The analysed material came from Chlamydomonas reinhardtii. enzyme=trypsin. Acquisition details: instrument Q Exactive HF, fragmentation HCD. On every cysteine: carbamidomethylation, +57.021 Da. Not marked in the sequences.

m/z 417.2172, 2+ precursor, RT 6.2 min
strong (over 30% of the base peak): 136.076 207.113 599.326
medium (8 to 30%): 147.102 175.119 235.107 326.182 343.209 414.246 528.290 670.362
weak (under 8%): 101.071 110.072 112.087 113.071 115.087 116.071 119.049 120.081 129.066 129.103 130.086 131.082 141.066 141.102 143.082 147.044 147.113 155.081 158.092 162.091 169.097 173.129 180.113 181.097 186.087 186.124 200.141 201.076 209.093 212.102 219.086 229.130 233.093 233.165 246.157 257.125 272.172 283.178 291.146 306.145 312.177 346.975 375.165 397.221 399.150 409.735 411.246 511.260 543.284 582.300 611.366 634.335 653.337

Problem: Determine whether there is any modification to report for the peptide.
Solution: The answer is no.

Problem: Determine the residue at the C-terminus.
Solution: The residue is arginine (R).

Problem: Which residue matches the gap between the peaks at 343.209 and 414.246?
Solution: They sit 71.037 apart, and that matches alanine (A) (residue mass 71.037).

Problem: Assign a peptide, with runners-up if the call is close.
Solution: YAANAPAR
Est. probability: 99%

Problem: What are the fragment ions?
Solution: y1 at 175.119; y2 at 246.157; y3 at 343.209; y4 at 414.246; y5 at 528.290; y6 at 599.326; y7 at 670.362; b2 at 235.107; b3 at 306.145; y1-NH3 at 158.092; y2-NH3 at 229.130; y3-NH3 at 326.182; y4-NH3 at 397.221; y5-NH3 at 511.260; y6-NH3 at 582.300; y7-NH3 at 653.337; a2 at 207.113; internal AA-CO at 115.087; internal AP-CO at 141.102; internal AA at 143.082; internal AP at 169.097; internal AN at 186.087; internal AAN at 257.125; imm R-NH3 at 112.087; imm Y at 136.076

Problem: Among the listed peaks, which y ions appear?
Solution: y1, y2, y3, y4, y5, y6 and y7.